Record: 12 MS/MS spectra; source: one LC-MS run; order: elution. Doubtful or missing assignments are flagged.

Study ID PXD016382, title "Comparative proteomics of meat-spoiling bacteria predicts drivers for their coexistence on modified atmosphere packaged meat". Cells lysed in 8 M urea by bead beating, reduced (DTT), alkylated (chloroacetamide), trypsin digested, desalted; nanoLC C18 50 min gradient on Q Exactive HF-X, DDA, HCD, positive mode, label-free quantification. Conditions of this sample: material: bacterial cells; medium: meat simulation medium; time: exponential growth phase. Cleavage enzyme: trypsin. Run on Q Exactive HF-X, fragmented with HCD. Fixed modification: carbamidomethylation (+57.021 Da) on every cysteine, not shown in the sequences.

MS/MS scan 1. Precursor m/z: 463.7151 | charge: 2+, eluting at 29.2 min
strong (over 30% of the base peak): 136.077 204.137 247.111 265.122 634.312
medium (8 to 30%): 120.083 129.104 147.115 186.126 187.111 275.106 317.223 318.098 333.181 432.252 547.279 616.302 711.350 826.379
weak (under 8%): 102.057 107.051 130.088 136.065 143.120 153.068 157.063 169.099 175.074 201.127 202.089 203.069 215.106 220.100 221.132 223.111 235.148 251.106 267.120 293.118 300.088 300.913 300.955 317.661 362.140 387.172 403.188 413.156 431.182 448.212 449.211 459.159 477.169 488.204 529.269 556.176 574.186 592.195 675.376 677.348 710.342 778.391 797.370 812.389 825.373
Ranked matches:
- EYSDDLGK (99%)
Peak assignments: y1 147.115, y2 204.137, y3 317.223, y4 432.252, y5 547.279, y6 634.312, y6 2+ 317.661, b2 293.118, y1-H2O 129.104, y1-NH3 130.088, y2-H2O 186.126, y2-NH3 187.111, y5-H2O 529.269, y6-H2O 616.302, b2-H2O 275.106, b3-H2O 362.140, b4-H2O 477.169, b5-H2O 592.195, a1 102.057, a2 265.122, int SD-CO 175.074, int SD 203.069, int YS-CO 223.111, int YS 251.106, int SDD-H2O 300.088, int SDD 318.098, int SDDL 431.182, imm Y 136.077

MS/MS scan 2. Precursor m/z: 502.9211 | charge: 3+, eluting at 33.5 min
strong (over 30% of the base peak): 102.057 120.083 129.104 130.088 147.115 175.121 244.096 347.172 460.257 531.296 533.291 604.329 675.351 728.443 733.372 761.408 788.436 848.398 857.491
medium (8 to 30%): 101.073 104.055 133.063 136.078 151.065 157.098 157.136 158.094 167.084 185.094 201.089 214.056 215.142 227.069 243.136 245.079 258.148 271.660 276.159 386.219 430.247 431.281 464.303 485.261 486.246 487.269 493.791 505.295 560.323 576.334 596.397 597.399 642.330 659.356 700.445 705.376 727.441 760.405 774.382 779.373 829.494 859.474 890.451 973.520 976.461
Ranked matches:
- RGATFAEDQAIGDR (99%)
Peak assignments: y1 175.121, y3 347.172, y4 460.257, y5 531.296, y6 659.356, y7 774.382, b4 386.219, b5 533.291, b6 604.329, b7 733.372, b8 848.398, b9 976.461, y1-NH3 158.094, y6-NH3 642.330, a5 505.295, a6 576.334, a7 705.376, int AE 201.089, int ED-H2O 227.069, int DQ 244.096, int ED 245.079, imm Q 101.073, imm E 102.057, imm F 120.083

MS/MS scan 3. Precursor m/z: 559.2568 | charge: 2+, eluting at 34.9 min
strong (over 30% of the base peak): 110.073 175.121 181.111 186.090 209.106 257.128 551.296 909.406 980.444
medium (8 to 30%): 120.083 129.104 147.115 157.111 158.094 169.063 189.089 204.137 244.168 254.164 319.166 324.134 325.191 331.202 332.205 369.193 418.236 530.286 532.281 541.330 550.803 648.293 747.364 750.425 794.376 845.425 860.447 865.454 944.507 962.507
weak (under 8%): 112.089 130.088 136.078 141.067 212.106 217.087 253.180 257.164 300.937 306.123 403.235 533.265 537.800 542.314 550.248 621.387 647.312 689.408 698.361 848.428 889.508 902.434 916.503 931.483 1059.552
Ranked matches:
- HADFDELDR (99%)
Peak assignments: y1 175.121, y3 403.235, y4 532.281, y5 647.312, y6 794.376, y7 909.406, y8 980.444, b2 209.106, b3 324.134, y1-H2O 157.111, y1-NH3 158.094, b3-H2O 306.123, a2 181.111, precursor-H2O 2+ 550.248, imm H 110.073, imm R-NH3 112.089, imm F 120.083

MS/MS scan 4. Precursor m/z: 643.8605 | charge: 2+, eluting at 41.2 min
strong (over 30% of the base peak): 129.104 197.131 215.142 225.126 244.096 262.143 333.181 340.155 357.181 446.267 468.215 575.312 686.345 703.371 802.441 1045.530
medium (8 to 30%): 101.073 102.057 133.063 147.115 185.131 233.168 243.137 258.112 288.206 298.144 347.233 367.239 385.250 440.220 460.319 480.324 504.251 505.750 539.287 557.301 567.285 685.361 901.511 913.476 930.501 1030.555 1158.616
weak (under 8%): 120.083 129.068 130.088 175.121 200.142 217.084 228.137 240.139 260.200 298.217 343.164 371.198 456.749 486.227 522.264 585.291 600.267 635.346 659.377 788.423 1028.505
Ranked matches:
- KQELELEELR (90%)
Peak assignments: y1 175.121, y2 288.206, y5 659.377, y6 788.423, y7 901.511, y8 1030.555, y9 1158.616, b2-NH3 240.139, precursor-NH3 2+ 635.346, imm Q 101.073, imm E 102.057
Probably co-isolated: ELDQVQELADK, 2+, precursor 644.34. Ions: y1 147.115, b2 243.137, y2 262.143, y3 333.181, y4 446.267, b4 486.227, y5 575.312, b5 585.291, y6 703.371, y7 802.441, y8 930.501, y9 1045.530

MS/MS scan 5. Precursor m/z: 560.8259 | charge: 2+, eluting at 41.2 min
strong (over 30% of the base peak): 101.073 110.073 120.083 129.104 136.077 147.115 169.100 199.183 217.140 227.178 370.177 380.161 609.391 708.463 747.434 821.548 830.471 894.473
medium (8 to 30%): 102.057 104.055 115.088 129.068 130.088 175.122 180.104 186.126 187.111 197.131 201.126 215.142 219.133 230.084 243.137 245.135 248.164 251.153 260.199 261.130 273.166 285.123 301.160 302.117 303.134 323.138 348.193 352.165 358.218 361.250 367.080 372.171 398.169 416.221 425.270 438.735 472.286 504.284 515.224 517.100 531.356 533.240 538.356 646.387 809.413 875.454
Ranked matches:
- ILM[Oxidation]TDAVLTK (99%)
Peak assignments: y1 147.115, y2 248.164, y3 361.250, y5 531.356, y6 646.387, y7 747.434, y8 894.473, y9 2+ 504.284, b2 227.178, y1-H2O 129.104, y1-NH3 130.088, y8-CH4SO 830.471, y8-H2O 2+ 438.735, y9-CH4SO 2+ 472.286, a2 199.183, imm M 104.055

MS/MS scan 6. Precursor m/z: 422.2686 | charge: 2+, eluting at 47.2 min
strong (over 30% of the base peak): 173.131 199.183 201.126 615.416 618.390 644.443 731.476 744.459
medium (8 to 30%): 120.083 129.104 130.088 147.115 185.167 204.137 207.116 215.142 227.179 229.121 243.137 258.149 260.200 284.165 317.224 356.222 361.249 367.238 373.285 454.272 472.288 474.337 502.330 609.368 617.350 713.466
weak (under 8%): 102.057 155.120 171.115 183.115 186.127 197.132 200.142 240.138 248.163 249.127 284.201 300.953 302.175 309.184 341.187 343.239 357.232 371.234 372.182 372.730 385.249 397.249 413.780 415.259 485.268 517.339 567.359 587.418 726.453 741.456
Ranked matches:
- VEIEILK (50%)
- VEIELLK (50%)
These differ only by I and L, which have the same mass.
Peak assignments, assuming the first: y1 147.115, y2 260.200, y3 373.285, y4 502.330, y5 615.416, y6 744.459, y6 2+ 372.730, b2 229.121, y1-H2O 129.104, y1-NH3 130.088, y6-H2O 726.453, a2 201.126, int IEI 356.222, int EIE 372.182, int EIEI 485.268, imm E 102.057
Probably co-isolated: LSGLITIK, 2+, precursor 422.78. Ions: b3 258.149, y3 361.249, b4 371.234, y4 474.337, y5 587.418, y6 644.443, y7 731.476

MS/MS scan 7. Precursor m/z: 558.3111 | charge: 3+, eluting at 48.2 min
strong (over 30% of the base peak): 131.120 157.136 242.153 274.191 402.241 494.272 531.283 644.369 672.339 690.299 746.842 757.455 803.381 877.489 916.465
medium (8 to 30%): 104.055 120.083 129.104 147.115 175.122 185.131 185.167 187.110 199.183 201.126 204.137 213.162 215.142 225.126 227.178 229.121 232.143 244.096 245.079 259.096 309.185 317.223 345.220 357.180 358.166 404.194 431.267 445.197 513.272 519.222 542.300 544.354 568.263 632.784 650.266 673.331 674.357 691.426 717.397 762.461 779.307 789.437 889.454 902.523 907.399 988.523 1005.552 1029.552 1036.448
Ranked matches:
- ARVETDMILLEGPTK (99%)
Peak assignments: y1 147.115, y3 345.220, y4 402.241, y5 531.283, y6 644.369, y7 757.455, b6 672.339, b7 803.381, b8 916.465, b9 1029.552, y1-H2O 129.104, y5-H2O 513.272, int VETD 445.197, imm M 104.055

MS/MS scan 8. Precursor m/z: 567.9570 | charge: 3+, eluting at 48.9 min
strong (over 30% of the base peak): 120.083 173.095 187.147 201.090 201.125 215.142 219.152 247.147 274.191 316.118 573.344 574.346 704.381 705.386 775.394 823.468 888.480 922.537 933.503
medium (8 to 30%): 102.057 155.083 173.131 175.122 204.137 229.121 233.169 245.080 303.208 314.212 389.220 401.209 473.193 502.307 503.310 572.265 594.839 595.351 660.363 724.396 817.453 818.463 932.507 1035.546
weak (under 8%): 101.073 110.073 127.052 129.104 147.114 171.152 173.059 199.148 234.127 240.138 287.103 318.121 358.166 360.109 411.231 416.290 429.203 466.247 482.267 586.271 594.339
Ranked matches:
- CPAQITEGLSHFVSR (60%)
Peak assignments: y1 175.122, imm H 110.073, imm F 120.083

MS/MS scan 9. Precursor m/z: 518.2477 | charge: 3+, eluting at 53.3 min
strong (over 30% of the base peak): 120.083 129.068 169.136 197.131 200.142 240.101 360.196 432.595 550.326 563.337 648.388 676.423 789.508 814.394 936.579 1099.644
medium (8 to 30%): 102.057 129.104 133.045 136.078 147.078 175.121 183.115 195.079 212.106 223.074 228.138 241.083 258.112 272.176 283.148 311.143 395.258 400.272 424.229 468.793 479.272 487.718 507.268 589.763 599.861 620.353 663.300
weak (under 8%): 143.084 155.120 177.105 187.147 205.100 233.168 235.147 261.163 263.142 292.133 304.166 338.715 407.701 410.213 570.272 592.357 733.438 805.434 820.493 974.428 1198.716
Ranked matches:
- NLFGFCPFHEER (90%)
Peak assignments: y1 175.121, y2 304.166, y4 570.272, y6 814.394, y6 2+ 407.701, y7 974.428, y7 2+ 487.718, y9 2+ 589.763, y10 2+ 663.300, b2 228.138, a2 200.142, imm E 102.057, imm F 120.083, imm C(cam) 133.045
Probably co-isolated: EQPVYFLLYKPR, 3+, precursor 518.30. Ions: b2 258.112, y2 272.176, y3 400.272, y4 563.337, y5 676.423, y6 789.508, y7 936.579, y8 1099.644, y9 1198.716

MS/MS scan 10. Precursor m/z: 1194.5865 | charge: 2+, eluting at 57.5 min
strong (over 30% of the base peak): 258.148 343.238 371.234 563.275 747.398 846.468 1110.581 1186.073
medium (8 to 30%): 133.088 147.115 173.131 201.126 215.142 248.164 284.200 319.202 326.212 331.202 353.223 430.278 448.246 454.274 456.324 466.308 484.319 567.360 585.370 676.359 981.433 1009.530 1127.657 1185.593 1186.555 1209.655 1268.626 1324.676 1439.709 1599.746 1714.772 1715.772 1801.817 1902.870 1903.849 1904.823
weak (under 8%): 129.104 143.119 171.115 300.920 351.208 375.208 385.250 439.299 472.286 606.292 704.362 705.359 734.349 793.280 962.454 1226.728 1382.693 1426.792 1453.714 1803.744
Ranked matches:
- QSIAEKDYAGAEEAFNEALGFK (60%)
Peak assignments: y1 147.115, y3 351.208, y14 1453.714, y1-H2O 129.104, y15-NH3 1599.746, y16-NH3 1714.772, precursor-NH3 2+ 1186.073, y16-NH3 isotope 1715.772

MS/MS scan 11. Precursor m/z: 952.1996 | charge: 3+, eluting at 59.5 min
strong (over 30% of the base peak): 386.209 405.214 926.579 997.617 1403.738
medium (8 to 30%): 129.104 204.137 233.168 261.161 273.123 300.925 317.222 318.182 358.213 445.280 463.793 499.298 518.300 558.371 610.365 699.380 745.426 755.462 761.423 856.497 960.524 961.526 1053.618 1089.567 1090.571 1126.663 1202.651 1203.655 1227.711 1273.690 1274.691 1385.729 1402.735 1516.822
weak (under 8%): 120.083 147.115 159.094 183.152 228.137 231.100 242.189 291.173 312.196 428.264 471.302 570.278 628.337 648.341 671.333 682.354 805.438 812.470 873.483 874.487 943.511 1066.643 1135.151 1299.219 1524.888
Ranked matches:
- LKLWDVTPITEETTTEAPGTIIQLGK (90%)
Peak assignments: y1 147.115, y2 204.137, y3 317.222, y4 445.280, y5 558.371, y9 926.579, y9 2+ 463.793, y10 997.617, y11 1126.663, y12 1227.711, b2 242.189, b6 755.462, b7 856.497, b9 1066.643, y1-H2O 129.104, b14-H2O 2+ 805.438, int TPI 312.196, int PGTIIQ 610.365, int PITEET 671.333, imm W 159.094
Probably co-isolated: ASNLIEALESQNLISGNK, 2+, precursor 951.02. Ions: y2 261.161, b3 273.123, y3 318.182, b4 386.209, y4 405.214, b5 499.298, y5 518.300, b6 628.337, b7 699.380, y7 745.426, y9 960.524, y10 1089.567, y11 1202.651, y12 1273.690, y13 1402.735

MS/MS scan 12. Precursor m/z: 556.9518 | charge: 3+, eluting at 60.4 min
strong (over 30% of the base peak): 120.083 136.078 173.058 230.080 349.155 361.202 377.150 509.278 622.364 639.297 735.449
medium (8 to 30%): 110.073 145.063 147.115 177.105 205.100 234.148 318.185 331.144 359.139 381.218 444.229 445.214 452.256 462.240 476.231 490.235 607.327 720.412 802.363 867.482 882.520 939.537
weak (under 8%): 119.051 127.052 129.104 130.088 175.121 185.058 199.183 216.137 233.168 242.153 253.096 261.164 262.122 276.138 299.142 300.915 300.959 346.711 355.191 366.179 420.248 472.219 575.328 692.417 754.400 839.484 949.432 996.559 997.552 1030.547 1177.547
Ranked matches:
- AGLLHDLFYYDWR (99%)
Peak assignments: y1 175.121, y2 361.202, y3 476.231, y4 639.297, y5 802.363, y6 949.432, y8 1177.547, b3 242.153, b6 607.327, b7 720.412, b8 867.482, b9 1030.547, a7 692.417, a8 839.484, int LHD 366.179, imm H 110.073, imm F 120.083, imm Y 136.078